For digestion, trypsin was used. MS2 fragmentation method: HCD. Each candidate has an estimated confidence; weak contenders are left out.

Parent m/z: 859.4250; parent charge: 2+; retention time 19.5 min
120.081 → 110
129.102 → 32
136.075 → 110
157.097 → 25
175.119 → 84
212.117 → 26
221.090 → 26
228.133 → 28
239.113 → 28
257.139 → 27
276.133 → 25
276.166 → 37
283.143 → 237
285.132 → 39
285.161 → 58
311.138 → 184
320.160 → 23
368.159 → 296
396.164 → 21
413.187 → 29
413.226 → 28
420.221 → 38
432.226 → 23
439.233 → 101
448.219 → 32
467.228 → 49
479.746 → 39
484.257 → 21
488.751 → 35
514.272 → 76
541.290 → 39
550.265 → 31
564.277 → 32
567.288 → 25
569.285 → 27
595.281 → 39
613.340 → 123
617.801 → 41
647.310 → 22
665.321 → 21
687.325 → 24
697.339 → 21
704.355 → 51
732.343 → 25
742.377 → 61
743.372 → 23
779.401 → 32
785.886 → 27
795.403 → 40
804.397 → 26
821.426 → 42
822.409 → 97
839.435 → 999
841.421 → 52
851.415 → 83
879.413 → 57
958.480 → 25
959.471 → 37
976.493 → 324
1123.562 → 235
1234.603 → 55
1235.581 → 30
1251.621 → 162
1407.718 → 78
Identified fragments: 175.119 [y1], 276.166 [y2], 413.226 [y3], 514.272 [y4], 613.340 [y5], 742.377 [y6], 839.435 [y7], 420.221 [y7(2+)], 976.493 [y8], 488.751 [y8(2+)], 1123.562 [y9], 1251.621 [y10], 1407.718 [y12], 704.355 [y12(2+)], 785.886 [y13(2+)], 311.138 [b2], 368.159 [b3], 467.228 [b4], 595.281 [b5], 879.413 [b7], 821.426 [y7-18], 822.409 [y7-17], 958.480 [y8-18], 959.471 [y8-17], 479.746 [y8-18(2+)], 1234.603 [y10-17], 617.801 [y10-17(2+)], 283.143 [a2], 439.233 [a4], 567.288 [a5], 851.415 [a7], 129.102 [GV-28 internal], 157.097 [GV internal], 221.090 [YG internal], 228.133 [VQ internal], 239.113 [TH internal], 257.139 [FH-28 internal], 276.133 [QF internal], 285.132 [FH internal], 320.160 [YGV internal], 432.226 [GVQF internal], 448.219 [YGVQ internal], 564.277 [PEVTH internal], 665.321 [PEVTHT internal], 120.081 [F immonium], 136.075 [Y immonium]
Call: FYGVQFHPEVTHTR (99%)
PTMs: none
Monoisotopic mass: 1716.8372 Da
Measured neutral mass: 1716.835 Da